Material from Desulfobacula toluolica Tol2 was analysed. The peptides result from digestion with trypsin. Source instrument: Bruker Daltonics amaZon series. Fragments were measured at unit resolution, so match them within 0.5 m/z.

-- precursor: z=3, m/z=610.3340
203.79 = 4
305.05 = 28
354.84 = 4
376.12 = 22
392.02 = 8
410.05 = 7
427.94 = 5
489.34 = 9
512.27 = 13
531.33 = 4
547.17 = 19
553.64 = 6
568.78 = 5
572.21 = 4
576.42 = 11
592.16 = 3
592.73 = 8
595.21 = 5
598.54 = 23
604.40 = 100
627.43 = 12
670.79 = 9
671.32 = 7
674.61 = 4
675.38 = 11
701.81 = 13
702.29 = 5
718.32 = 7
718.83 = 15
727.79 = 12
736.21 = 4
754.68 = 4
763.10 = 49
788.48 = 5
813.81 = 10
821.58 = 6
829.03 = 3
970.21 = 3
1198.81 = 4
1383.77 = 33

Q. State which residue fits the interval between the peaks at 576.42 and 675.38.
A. Spacing 98.96 -> valine (V), residue mass 99.07.

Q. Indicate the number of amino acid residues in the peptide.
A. The peptide has 20 residues.

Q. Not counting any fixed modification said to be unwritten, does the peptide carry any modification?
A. None to report.

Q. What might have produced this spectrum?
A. DGPSAGVTIATALVSLATGK (0.99)

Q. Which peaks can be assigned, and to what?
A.
305.05 → y3+
376.12 → y4+
410.05 → b5-H2O+
427.94 → b5+
489.34 → y5+
512.27 → b12-H2O++
568.78 → b13-H2O++
576.42 → y6+
604.40 → precursor-H2O+++
627.43 → b14++
670.79 → b15++
675.38 → y7+
701.81 → y15++
718.32 → b16-H2O++
727.79 → b16++ or y16-H2O++
763.10 → b17++
788.48 → y8+
813.81 → b18++
829.03 → y18++
1383.77 → y15-H2O+